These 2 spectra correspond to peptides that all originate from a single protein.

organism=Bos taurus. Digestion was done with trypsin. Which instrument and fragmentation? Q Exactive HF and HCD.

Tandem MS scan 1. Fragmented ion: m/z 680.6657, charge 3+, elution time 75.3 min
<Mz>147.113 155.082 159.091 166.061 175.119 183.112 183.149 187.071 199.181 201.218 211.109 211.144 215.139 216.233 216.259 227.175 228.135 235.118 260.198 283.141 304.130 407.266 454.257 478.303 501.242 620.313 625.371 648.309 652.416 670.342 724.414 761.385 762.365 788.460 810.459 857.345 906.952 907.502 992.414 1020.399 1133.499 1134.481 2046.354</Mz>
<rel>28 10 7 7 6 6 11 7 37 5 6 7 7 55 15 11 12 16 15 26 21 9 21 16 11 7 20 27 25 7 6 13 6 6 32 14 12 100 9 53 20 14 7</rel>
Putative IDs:
1) AGEDPHSYYLPGQFAFIK - confident
Annotated peaks: y1 (147.113) | int. PG (155.082) | int. LP-CO (183.149) | int. GE (187.071) | int. LP (211.144) | int. PH (235.118) | y2 (260.198) | int. PGQ (283.141) | b6 2+ (304.130) | y3 (407.266) | y8 2+ (454.257) | y4 (478.303) | y5 (625.371) | y7 (810.459) | b8 (857.345) | y8 (907.502) | a9 (992.414) | b9 (1020.399) | b10 (1133.499)

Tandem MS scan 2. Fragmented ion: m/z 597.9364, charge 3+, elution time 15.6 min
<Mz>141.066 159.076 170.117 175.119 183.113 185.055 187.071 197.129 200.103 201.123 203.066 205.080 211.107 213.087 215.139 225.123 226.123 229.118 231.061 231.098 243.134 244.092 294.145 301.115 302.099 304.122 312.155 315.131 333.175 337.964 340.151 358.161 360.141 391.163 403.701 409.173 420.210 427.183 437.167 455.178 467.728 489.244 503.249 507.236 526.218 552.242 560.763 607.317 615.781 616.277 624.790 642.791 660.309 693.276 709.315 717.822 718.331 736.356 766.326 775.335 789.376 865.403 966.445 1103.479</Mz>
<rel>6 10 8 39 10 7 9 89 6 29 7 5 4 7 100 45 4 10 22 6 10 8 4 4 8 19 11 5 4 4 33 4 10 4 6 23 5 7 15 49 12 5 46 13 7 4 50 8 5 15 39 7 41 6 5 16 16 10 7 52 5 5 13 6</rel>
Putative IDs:
1) ELDDAQDAQC(cam)SRVER - confident
Annotated peaks: int. DA-CO (159.076) | y1 (175.119) | int. DA (187.071) | int. AQ (200.103) | int. LD-CO (201.123) | int. DD-CO (203.066) | a2 (215.139) | b2-H2O (225.123) | int. LD (229.118) | int. DD (231.061) | b2 (243.134) | int. QD (244.092) | int. DDA (302.099) | int. DAQ (315.131) | b3-H2O (340.151) | b3 (358.161) | y6 2+ (403.701) | b4-H2O (455.178) | y7 2+ (467.728) | y8 2+ (503.249) | b5-H2O (526.218) | y9-NH3 2+ (552.242) | y9 2+ (560.763) | y10-H2O 2+ (615.781) | y10-NH3 2+ (616.277) | y10 2+ (624.790) | y11 2+ (660.309) | y12-NH3 2+ (709.315) | y12 2+ (717.822) | y13-H2O 2+ (766.326) | y13 2+ (775.335) | y9-NH3 (1103.479)

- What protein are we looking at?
  Retinoic acid receptor responder protein 2 (RARRES2, Q29RS5).

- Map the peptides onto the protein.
  ELDDAQDAQCSRVER (126-140), AGEDPHSYYLPGQFAFIK (141-158).

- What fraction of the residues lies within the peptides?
  Coverage by residue: 33 of 162 (20%).